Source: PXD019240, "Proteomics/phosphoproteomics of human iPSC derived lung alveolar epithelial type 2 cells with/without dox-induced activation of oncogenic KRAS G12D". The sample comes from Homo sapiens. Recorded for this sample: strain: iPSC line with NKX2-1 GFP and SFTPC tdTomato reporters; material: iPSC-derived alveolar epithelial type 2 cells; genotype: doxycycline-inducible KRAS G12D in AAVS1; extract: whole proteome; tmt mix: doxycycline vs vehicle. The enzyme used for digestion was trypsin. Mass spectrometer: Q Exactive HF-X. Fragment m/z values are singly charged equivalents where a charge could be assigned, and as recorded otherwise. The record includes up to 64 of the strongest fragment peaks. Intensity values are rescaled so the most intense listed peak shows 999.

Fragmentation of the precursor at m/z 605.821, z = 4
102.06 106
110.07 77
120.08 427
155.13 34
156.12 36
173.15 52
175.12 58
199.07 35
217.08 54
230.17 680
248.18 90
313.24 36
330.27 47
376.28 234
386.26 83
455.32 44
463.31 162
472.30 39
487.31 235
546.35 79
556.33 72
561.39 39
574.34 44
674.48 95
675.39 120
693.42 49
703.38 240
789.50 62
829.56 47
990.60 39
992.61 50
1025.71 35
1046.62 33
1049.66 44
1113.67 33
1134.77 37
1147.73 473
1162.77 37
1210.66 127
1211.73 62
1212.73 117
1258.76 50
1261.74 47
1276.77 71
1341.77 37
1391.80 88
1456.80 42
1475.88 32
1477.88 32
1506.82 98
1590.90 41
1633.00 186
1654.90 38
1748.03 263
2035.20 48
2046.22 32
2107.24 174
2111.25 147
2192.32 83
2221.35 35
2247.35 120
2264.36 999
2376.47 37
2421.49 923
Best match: K(+229.16)ESEFDDEPK(+229.16)FM(+15.99)SK(+229.16) (prob. 75%); or (+229.16)-KESEFDDEPK(+229.16)FM(+15.99)SK(+229.16) (prob. 5%)
Protein match: Thyroid hormone receptor-associated protein 3 (THRAP3, Q9Y2W1)
Location: 442-455
Taxon: Homo sapiens
Observed mass: 2419.255 Da
Peaks accounted for for the leading candidate: y1 376.28, y2 463.31, y6 1211.73, b2 487.31, b3 574.34, b4 703.38, y4-CH4SO 693.42, y6-CH4SO 1147.73, y7-CH4SO 1276.77, y8-CH4SO 1391.80, y9-CH4SO 1506.82, b3-H2O 556.33, a1 330.27, a3 546.35, a4 675.39, immonium E 102.06, immonium F 120.08, whole tag 230.17